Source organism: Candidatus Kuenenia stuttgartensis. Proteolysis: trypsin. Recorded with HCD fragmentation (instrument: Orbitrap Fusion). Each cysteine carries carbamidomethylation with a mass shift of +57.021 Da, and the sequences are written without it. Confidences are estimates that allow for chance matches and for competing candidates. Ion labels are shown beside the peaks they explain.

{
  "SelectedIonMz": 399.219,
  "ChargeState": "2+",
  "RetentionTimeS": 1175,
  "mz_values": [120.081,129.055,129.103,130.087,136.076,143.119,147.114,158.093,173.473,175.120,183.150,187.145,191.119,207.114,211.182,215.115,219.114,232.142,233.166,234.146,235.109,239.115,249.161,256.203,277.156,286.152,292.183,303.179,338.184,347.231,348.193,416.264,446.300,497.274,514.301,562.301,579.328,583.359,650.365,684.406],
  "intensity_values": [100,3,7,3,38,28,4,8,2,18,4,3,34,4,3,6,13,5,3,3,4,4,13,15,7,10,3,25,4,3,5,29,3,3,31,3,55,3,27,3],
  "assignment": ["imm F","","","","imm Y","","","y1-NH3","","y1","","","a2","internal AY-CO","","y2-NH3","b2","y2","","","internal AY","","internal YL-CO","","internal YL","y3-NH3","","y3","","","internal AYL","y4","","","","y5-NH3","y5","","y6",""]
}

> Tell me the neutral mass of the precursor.
It is 796.423 Da, since (m/z − 1.00728) × 2 gives that value.

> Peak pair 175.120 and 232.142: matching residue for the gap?
The match is glycine (G): gap 57.022, residue mass 57.021.

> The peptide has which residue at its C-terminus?
Arginine [R].

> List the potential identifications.
#1 FAYLAGR	secure, 99%

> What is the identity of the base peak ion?
Assignment for m/z 120.081: imm F, i.e. the immonium ion of phenylalanine.

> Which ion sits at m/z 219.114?
The m/z 219.114 peak is b2, meaning the first 2 residues (FA), charge 1+.

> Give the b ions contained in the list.
b2.

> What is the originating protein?
Thiazole synthase (thiG, A0A6G7GXW0, Kuenenia stuttgartiensis), residues 250 to 256.